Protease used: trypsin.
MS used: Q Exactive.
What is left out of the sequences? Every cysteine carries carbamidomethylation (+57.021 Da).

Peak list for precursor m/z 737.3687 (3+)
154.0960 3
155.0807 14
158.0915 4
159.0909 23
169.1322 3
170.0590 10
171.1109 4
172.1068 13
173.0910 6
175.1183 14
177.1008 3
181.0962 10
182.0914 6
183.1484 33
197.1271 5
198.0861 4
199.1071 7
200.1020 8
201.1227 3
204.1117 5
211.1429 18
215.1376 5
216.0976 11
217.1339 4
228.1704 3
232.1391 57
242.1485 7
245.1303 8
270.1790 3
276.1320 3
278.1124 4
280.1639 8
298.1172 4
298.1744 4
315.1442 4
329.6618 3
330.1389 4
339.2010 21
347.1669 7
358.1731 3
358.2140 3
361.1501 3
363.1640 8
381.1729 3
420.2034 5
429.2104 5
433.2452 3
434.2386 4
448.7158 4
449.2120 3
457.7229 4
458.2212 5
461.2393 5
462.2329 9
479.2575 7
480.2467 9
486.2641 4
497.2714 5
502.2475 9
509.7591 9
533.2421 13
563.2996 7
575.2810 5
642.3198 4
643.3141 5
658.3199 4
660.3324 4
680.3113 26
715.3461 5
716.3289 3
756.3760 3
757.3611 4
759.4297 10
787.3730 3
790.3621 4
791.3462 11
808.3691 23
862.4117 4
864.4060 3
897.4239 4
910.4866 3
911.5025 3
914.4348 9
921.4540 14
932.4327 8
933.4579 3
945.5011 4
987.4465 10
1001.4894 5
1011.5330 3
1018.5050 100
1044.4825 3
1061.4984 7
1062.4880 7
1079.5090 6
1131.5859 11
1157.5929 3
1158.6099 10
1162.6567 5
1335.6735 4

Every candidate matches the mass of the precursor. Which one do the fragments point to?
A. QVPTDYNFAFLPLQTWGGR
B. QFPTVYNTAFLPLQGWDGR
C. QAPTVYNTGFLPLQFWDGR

It is C, QAPTVYNTGFLPLQFWDGR.

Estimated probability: 0.99
Ion assignments: [(175.1183, "y1"), (232.1391, "y2"), (347.1669, "y3"), (533.2421, "y4"), (680.3113, "y5"), (808.3691, "y6"), (921.4540, "y7"), (1018.5050, "y8"), (509.7591, "y8++"), (1131.5859, "y9"), (1335.6735, "y11"), (200.1020, "b2"), (497.2714, "b5"), (660.3324, "b6"), (932.4327, "b9"), (1079.5090, "b10"), (158.0915, "y1-NH3"), (330.1389, "y3-NH3"), (790.3621, "y6-H2O"), (791.3462, "y6-NH3"), (1001.4894, "y8-NH3"), (182.0914, "b2-H2O"), (381.1729, "b4-NH3"), (479.2575, "b5-H2O"), (480.2467, "b5-NH3"), (642.3198, "b6-H2O"), (914.4348, "b9-H2O"), (1061.4984, "b10-H2O"), (1062.4880, "b10-NH3"), (172.1068, "a2"), (171.1109, "internal-PT-CO"), (181.0962, "internal-PT-H2O"), (183.1484, "internal-LP-CO"), (198.0861, "internal-NT-H2O"), (199.1071, "internal-PT"), (201.1227, "internal-TV"), (211.1429, "internal-LP"), (216.0976, "internal-NT"), (242.1485, "internal-LQ"), (276.1320, "internal-QF"), (278.1124, "internal-YN"), (280.1639, "internal-PTV-H2O"), (298.1744, "internal-PTV"), (339.2010, "internal-PLQ"), (461.2393, "internal-PTVY"), (575.2810, "internal-PTVYN"), (787.3730, "internal-PLQFWD"), (159.0909, "immonium W")]